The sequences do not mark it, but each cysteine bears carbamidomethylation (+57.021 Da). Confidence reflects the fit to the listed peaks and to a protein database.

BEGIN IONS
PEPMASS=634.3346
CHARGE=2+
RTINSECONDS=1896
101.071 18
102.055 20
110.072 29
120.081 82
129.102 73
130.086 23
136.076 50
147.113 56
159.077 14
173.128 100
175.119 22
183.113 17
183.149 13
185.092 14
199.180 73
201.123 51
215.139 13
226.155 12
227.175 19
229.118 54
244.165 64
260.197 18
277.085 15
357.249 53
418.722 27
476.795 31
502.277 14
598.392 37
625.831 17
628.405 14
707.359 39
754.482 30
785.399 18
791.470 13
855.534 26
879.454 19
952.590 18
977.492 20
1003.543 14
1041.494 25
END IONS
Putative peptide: TVM(ox)EYLASIPK
Conf.: 99%
PTMs: oxidation on M3; Chemical formula: C57H94N12O18S; Error: +1.3 ppm; Intensity explained: 44%; Neutral mass: 1266.655 Da
Peak identities: 147.113 (y(1) +K), 244.165 (y(2) +P), 357.249 (y(3) +I), 628.405 (y(6) +LAS), 791.470 (y(7) +Y), 201.123 (b(2) +TV), 129.102 (y(1)-H2O), 130.086 (y(1)-NH3), 226.155 (y(2)-H2O), 1003.543 (y(9)-CH4SO), 183.113 (b(2)-H2O), 173.128 (a(2)), 102.055 (Imm-E), 136.076 (Imm-Y)

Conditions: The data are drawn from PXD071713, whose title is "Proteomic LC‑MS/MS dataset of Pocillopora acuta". The sample is from Pocillopora acuta. Recorded for this sample: material: whole larvae (pool of 10); time: planula larva. The digesting enzyme was trypsin. These are HCD spectra acquired on Q Exactive HF.